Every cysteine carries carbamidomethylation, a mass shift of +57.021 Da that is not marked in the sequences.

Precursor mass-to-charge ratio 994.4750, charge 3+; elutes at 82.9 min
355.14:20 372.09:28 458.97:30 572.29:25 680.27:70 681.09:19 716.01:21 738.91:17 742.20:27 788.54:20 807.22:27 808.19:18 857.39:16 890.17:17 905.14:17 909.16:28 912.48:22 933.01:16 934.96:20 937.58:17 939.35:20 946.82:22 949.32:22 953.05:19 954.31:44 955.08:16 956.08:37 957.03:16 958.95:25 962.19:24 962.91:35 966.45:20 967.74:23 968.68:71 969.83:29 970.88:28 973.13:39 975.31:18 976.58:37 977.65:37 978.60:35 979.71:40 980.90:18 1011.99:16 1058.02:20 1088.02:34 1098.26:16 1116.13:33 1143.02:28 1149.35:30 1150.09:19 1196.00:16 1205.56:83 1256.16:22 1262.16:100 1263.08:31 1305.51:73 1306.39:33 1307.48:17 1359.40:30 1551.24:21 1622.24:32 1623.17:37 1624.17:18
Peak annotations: y3 +QPK at 372.09, y4 +S at 458.97, y5 +L at 572.29, y7 +GL at 742.20, y8 +Y at 905.14, y10 +DE at 1149.35, y12 +PI at 1359.40, y12++ at 680.27, y13++ +A at 716.01, y16++ +DYD at 912.48, y19++ +TSY at 1088.02, b8 at 807.22, b22++ at 1205.56, b23++ +L at 1262.16, b24++ +S at 1305.51, b9-H2O at 890.17, b8 M+1 at 808.19
Rank 1: TAGGPFYITSYDYDAPIDEYGLLSQPK
Estimated confidence: highly likely, 90%
Intensity explained: 35%; Bonds covered: 10 of 26; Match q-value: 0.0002; Order not fixed by the main ion series: T1-I8, T9-Y11, D12-D14, P16-I17, D18-E19, G21-L22, Q25-K27

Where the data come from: Digested with trypsin. These are CID spectra. MS2 resolution: low (0.5 m/z tolerance).